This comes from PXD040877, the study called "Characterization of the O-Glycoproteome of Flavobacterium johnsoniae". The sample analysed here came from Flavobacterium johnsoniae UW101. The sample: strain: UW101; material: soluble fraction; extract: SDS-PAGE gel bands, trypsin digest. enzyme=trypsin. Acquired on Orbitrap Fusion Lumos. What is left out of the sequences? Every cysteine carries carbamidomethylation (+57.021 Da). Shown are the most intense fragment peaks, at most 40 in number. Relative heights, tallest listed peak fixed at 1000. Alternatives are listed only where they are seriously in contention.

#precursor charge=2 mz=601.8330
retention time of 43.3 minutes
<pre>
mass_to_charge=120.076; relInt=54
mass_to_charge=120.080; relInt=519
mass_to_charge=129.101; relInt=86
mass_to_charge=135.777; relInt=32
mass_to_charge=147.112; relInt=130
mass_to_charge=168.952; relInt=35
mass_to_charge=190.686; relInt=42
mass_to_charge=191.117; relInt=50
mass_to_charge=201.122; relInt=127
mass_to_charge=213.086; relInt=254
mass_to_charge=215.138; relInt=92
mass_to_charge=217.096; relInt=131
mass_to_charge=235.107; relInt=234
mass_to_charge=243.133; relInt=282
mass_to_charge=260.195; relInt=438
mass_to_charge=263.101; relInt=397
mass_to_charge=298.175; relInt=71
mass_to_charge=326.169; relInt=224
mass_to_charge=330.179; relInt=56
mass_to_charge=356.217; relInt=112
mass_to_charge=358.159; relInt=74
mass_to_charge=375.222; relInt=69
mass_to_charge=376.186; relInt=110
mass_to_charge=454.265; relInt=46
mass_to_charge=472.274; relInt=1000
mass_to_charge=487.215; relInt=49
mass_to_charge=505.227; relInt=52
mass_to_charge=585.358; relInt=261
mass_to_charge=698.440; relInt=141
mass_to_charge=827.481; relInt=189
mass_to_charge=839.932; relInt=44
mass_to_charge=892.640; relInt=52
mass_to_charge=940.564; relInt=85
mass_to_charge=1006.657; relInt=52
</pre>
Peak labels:
- y1, 147.112
- y2, 260.195
- y3, 375.222
- y4, 472.274
- y5, 585.358
- y6, 698.440
- y7, 827.481
- y8, 940.564
- b2, 263.101
- b3, 376.186
- b4, 505.227
- y1-H2O, 129.101
- y4-H2O, 454.265
- b4-H2O, 487.215
- a2, 235.107
- internal PD, 213.086
- internal LE-CO, 215.138
- internal LE, 243.133
- internal IPD, 326.169
- internal LEI, 356.217
- internal DLE, 358.159
- imm. F, 120.080
Rank 1: FDLEIIPDIK, probability 99%
Molecular formula: C57H91N11O17; Theoretical neutral mass: 1201.6594 Da; Mass error: -6.6 ppm; Bond coverage: 8 of 9; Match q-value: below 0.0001; Protein match: Ribosomal RNA large subunit methyltransferase H (rlmH, A5FE53); Residues: 33-42; Organism: Flavobacterium johnsoniae; Residues the ladder does not order: F1-D2